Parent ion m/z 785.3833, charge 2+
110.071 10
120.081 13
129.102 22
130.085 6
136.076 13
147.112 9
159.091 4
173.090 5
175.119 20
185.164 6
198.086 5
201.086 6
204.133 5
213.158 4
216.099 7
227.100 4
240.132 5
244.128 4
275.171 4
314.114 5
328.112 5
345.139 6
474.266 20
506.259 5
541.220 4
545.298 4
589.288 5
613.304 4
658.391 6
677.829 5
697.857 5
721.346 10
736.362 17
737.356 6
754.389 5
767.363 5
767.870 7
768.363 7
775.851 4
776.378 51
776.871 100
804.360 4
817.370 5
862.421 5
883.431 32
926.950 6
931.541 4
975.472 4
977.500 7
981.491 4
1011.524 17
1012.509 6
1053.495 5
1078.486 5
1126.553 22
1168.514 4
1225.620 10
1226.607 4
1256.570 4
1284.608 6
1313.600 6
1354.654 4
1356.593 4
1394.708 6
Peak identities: 120.081 (Imm-F); 175.119 (y1); 198.086 (b2-H2O); 216.099 (b2); 244.128 (DK internal); 328.112 (b3-NH3); 345.139 (b3); 474.266 (y4); 506.259 (y8(2+)); 541.220 (b5-H2O); 589.288 (y5); 613.304 (y10(2+)); 677.829 (y11(2+)); 721.346 (y12(2+)); 736.362 (y6); 776.378 (precursor-H2O(2+)); 776.871 (precursor-NH3(2+)); 817.370 (b7-NH3); 883.431 (y7); 1011.524 (y8); 1078.486 (b9-H2O); 1126.553 (y9); 1225.620 (y10); 1354.654 (y11)
Sequence: QSEVDKFFDALDR
Confidence: 99%
Lower-ranked matches: n/a
Mods: none
Elemental formula: C69H104N18O24
Calculated monoisotopic mass: 1568.7471 Da
Error: +3.2 ppm
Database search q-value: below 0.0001
Measured neutral mass: 1568.752 Da

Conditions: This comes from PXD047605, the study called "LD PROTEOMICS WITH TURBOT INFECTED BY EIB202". Sample from Scophthalmus maximus. The sample: material: liver lipid droplets; time: 48 hours post-injection; treatment: PBS injection (control). For digestion, trypsin was used. Setup: Q Exactive HF, HCD.